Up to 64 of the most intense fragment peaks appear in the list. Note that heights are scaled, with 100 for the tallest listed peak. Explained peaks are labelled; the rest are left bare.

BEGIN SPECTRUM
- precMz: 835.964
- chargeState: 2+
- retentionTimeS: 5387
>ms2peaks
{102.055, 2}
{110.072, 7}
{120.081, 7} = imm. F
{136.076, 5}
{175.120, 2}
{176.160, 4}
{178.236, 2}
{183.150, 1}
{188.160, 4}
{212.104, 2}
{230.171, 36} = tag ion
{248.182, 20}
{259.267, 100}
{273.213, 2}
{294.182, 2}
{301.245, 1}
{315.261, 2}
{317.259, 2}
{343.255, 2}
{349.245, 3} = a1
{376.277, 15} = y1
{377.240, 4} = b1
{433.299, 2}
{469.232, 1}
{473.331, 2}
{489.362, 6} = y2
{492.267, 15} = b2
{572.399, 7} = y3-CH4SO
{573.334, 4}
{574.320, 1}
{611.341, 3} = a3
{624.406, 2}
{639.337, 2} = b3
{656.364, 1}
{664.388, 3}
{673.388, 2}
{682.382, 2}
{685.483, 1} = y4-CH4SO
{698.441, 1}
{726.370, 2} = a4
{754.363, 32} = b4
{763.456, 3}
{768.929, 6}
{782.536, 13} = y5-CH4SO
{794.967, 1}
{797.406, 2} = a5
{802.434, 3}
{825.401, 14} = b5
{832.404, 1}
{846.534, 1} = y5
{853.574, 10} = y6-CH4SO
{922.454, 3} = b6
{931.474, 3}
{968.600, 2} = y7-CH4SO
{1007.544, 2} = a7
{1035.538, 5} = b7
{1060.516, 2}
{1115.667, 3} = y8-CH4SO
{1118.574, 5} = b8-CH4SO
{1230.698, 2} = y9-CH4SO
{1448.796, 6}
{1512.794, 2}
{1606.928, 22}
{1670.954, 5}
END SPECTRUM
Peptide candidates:
1. [+229.1629]-FDFDAPLM[+15.9949]LK[+229.1629]	0.99
Mods: a TMT 6/10/11-plex tag on the N-terminus, oxidation on M8 and a TMT 6/10/11-plex tag on K10
Calculated mass: 1669.9155 Da
Share of listed intensity explained: 45%
From protein: L-Ala-D/L-Glu epimerase (ykfB, O34508)
Location: 320-329
Measured neutral mass: 1669.913 Da
Order taken from the database: none

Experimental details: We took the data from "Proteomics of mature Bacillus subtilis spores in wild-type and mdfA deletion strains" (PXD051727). Sample from Bacillus subtilis PY79. The proteins had been digested by trypsin. These spectra were measured on Orbitrap Fusion.